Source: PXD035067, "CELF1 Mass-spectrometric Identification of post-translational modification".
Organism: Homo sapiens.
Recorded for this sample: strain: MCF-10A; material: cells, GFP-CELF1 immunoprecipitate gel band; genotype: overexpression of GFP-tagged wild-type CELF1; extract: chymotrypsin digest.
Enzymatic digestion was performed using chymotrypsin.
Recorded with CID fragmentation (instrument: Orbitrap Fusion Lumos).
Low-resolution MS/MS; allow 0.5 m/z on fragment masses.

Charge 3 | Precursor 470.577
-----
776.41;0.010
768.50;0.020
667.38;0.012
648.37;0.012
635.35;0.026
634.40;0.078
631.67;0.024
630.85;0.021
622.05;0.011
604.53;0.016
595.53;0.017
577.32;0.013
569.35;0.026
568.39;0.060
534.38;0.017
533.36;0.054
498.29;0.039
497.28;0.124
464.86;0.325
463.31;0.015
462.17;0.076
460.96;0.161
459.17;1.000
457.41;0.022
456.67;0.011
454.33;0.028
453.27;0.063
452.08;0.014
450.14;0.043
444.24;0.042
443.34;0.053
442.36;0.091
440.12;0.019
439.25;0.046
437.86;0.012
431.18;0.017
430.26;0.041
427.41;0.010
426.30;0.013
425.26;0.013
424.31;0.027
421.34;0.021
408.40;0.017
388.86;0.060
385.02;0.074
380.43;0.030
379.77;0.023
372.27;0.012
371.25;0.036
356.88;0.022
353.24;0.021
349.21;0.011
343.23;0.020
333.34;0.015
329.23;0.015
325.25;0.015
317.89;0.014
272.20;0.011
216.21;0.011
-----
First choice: TTRAM[Oxidation]AQTAIKAM
Match confidence: 99%
Could also be: n/a
Elemental formula: C57H104N18O19S2
Explained intensity: 21%
Cleavages seen: 4 of 12
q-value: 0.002
Source protein: CUGBP Elav-like family member 1 (CELF1, Q92879)
Organism: Homo sapiens
Observed mass: 1408.709 Da
Peptide ends: one end was not made by the enzyme
Residues whose order the peaks leave open: T1-A4, M5-Q7, A9-A12
Assignments:
533.36	y5
634.40	y6
430.26	b4
388.86	b7++
439.25	b8++
630.85	b12++
464.86	precursor-H2O+++
534.38	y5 13C
635.35	y6 13C